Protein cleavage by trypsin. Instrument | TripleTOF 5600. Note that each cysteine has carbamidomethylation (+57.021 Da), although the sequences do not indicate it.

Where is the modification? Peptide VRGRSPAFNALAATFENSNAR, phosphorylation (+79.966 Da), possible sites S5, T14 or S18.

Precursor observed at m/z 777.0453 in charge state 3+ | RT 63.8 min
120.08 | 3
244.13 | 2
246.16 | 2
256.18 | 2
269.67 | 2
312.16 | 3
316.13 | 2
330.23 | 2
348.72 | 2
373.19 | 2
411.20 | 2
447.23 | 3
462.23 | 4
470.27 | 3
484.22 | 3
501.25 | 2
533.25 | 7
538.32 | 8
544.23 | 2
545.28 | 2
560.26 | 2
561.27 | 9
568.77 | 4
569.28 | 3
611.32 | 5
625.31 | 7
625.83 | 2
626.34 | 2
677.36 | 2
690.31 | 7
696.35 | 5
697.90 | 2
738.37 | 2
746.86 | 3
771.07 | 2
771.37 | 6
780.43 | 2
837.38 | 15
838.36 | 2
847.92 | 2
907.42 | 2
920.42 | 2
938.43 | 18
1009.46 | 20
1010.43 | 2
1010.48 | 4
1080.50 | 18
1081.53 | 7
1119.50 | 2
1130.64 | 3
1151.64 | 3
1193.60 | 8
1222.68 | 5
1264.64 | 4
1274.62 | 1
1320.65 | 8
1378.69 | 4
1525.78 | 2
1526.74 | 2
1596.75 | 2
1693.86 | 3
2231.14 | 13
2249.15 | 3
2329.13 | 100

Ion evidence (y8 at 938.43, y9 at 1009.46 and y10 at 1080.50) fits S5, not T14. Supporting ion data: y8 at 938.43, y9 at 1009.46 and y10 at 1080.50. Fit: S5, not S18. The modification is on S5: VRGRS[Phospho]PAFNALAATFENSNAR.

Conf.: 99%
Fragment assignments:
| m/z | ion |
|---|---|
| 120.08 | imm. F |
| 244.13 | int. AAT |
| 246.16 | y2 |
| 256.18 | b2 |
| 269.67 | b5-H3PO4^2 |
| 447.23 | y4 |
| 533.25 | b9^2 |
| 538.32 | b5-H3PO4 |
| 560.26 | b10-NH3^2 |
| 561.27 | y5 |
| 568.77 | b10^2 |
| 625.31 | b11^2 |
| 690.31 | y6 |
| 696.35 | b13^2 |
| 697.90 | b14-H3PO4^2 |
| 738.37 | b14-NH3^2 |
| 771.37 | p-NH3^3 |
| 837.38 | y7 |
| 920.42 | y8-H2O |
| 938.43 | y8 |
| 1009.46 | y9 |
| 1080.50 | y10 |
| 1119.50 | b10-NH3 |
| 1151.64 | b11-H3PO4 |
| 1193.60 | y11 |
| 1222.68 | b12-H3PO4 |
| 1264.64 | y12 |
| 1320.65 | b12 |
| 1378.69 | y13 |
| 1596.75 | y15 |
| 1693.86 | y16 |
| 2329.13 | p |